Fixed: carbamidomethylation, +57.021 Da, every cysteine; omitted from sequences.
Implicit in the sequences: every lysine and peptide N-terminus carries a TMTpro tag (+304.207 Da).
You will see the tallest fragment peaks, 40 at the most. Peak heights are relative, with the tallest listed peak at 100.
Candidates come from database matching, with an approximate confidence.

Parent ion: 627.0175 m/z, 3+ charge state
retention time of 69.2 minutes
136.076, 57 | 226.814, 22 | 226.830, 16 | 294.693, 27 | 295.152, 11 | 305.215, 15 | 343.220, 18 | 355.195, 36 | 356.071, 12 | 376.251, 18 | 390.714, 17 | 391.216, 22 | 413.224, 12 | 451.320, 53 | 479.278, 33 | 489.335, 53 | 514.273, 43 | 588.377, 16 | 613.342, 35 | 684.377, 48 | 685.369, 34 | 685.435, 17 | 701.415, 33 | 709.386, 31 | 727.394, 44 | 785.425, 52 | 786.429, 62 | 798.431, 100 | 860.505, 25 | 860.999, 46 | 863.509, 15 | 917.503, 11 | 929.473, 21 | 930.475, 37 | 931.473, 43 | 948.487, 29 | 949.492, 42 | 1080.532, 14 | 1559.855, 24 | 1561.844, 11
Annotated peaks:
- 451.320: y1+ +K
- 588.377: y2+ +H
- 294.693: y2++
- 685.435: y3+ +P
- 343.220: y3++
- 376.251: b1+ +A
- 489.335: b2+ +I
- 701.415: b4+ +PD
- 305.215: cleaved tag
Match: AIPDFGSAMPHK (confidence 99%)
Modified residues: only the fixed ones
Calculated mass: 1878.0319 Da
Backbone bonds with an ion: 6 of 11
Measured neutral mass: 1878.031 Da
Stretches of unproven order: P3-D4, F5-M9
Probable second peptide in the scan: SSFTAMYTAVTTHR, 3+, precursor 626.32. Ions: y3+ 413.224, b2+ 479.278, y4+ 514.273, y5+ 613.342, y6+ 684.377, b4+ 727.394, y7+ 785.425, b5+ 798.431, b6+ 929.473, y8+ 948.487

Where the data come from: The enzyme used for digestion was trypsin. The instrument used was Orbitrap Fusion Lumos.